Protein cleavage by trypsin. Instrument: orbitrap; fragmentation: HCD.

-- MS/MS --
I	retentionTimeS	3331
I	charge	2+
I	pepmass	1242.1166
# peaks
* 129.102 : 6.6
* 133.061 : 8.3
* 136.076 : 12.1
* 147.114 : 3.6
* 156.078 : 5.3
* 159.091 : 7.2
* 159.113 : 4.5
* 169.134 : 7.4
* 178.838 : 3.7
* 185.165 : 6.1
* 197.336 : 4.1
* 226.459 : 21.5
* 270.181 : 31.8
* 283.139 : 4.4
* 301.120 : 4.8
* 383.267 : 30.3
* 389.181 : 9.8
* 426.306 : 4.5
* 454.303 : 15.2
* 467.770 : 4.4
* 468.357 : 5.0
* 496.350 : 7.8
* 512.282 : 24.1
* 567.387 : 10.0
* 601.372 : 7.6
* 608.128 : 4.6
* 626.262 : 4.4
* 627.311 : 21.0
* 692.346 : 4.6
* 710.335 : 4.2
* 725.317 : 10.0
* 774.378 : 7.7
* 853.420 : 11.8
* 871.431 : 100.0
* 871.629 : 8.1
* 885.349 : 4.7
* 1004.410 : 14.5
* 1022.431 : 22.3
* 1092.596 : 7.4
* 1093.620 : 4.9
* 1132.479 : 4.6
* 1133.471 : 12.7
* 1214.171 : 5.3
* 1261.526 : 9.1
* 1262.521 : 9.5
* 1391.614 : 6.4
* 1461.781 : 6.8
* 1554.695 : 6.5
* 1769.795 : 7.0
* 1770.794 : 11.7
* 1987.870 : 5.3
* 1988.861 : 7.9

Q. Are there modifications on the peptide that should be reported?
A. Yes, list trioxidation on C14.

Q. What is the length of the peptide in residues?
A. Length: 21 residues.

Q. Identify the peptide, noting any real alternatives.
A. GLVLIAFSQYLQQC(+47.98)PFDEHVK
Posterior probability: 90%

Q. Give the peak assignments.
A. 129.102 is y1-18 | 136.076 is immonium Y | 147.114 is y1 | 270.181 is b3 | 383.267 is b4 | 468.357 is a5 | 496.350 is b5 | 512.282 is y4 | 567.387 is b6 | 627.311 is y5 | 774.378 is y6 | 853.420 is y7-18 | 871.431 is y7 | 1004.410 is y8-18 | 1022.431 is y8 | 1092.596 is b10 | 1132.479 is y9-18 | 1133.471 is y9-17 | 1261.526 is y10-17 | 1262.521 is y10-17 13C | 1391.614 is y11 | 1461.781 is b13 | 1554.695 is y12 | 1769.795 is y14 | 1770.794 is y14 13C | 1987.870 is y16 | 1988.861 is y16 13C